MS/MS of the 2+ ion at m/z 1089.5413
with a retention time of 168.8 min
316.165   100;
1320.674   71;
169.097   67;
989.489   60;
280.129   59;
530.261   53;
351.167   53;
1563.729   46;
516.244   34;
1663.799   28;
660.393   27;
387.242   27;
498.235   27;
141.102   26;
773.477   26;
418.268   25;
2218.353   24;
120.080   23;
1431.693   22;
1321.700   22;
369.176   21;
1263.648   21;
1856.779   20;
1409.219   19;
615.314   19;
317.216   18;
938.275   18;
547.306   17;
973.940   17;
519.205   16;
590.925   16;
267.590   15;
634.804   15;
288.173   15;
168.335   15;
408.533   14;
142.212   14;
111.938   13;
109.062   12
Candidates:
  EAPAFVDQGTEMEILETGIK 99%
Molecular formula: C95H152N22O34S; Calculated mass: 2177.0562 Da; Explained intensity: 72%; Cleavages seen: 11 of 19; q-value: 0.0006; Observed mass: 2177.068 Da
Peak identities: y3 +GIK = 317.216, y4 +T = 418.268, y5 +E = 547.306, y6 +L = 660.393, y7 +I = 773.477, y11 = 1263.648, y12 +G = 1320.674, y14 +DQ = 1563.729, y18++ = 989.489, b4 = 369.176, b5 +F = 516.244, b6 +V = 615.314, y13-NH3 = 1431.693, b3-H2O = 280.129, b4-H2O = 351.167, b5-H2O = 498.235, internal-AP-CO = 141.102, internal-AP = 169.097, internal-PAF = 316.165, internal-PAFVD = 530.261, imm. F = 120.080

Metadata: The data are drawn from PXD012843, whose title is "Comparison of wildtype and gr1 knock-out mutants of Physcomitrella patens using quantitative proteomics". Organism(s): Physcomitrium patens. 15N metabolic labelling of protonema, mill homogenisation, SDS extraction, FASP tryptic digestion; nanoLC C18 50 cm gradient on Q Exactive Plus, positive mode, top-12 HCD data-dependent acquisition. Recorded for this sample: material: protonema; treatment: low light; mixed genotypes: wild type background (plastid roGFP2 sensor line) and gr1 knockout. Protein digestion was performed with trypsin. Fragmentation type: HCD.